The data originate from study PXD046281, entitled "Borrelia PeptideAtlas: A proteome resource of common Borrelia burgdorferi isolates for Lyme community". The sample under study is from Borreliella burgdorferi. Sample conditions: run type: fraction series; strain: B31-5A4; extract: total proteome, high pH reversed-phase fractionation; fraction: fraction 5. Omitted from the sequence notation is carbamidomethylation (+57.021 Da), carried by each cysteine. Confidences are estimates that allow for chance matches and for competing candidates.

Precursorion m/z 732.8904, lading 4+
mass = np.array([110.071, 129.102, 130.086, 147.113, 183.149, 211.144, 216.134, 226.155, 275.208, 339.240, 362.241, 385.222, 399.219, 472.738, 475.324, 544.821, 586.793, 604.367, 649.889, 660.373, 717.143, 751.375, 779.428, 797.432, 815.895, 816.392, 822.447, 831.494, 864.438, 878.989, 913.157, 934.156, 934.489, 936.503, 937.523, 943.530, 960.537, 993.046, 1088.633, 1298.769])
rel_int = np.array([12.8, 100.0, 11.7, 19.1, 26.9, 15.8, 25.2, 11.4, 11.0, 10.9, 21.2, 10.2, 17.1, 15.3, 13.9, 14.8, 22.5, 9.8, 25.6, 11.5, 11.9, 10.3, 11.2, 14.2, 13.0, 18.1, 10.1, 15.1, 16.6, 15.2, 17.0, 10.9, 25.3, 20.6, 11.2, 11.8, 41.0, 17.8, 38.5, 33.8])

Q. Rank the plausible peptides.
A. KPLFSSHM(ox)LDLSEEPIKENIEISKK (confidence 99%)

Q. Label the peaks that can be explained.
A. y(1)+ (147.113), y(2)+ (275.208), y(3)+ (362.241), y(4)+ (475.324), y(5)+ (604.367), y(7)+ (831.494), y(8)+ (960.537), y(9)+ (1088.633), y(9)++ (544.821), y(11)+ (1298.769), y(11)++ (649.889), y(14)++ (822.447), y(15)++ (878.989), y(16)++ (936.503), y(17)++ (993.046), y(24)+++ (934.156), b(2)+ (226.155), b(3)+ (339.240), b(6)+ (660.373), b(7)+ (797.432), b(7)++ (399.219), b(8)++ (472.738), b(10)++ (586.793), b(13)++ (751.375), b(14)++ (815.895), y(1)-H2O+ (129.102), y(1)-NH3+ (130.086), b(7)-H2O+ (779.428), internal PL-CO (183.149), internal PL (211.144), internal SK (216.134), imm H (110.071), b(14)++ iso1 (816.392), y(24)+++ iso1 (934.489)

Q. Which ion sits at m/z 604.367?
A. That's y(5)+ at m/z 604.367, in other words the last 5 residues (EISKK), charge 1+.

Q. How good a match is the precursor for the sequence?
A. The mass error is +0.4 ppm, as the calculated m/z is 732.8901.

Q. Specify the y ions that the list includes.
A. y1, y2, y3, y4, y5, y7, y8, y9, y11, y14, y15, y16, y17 and y24.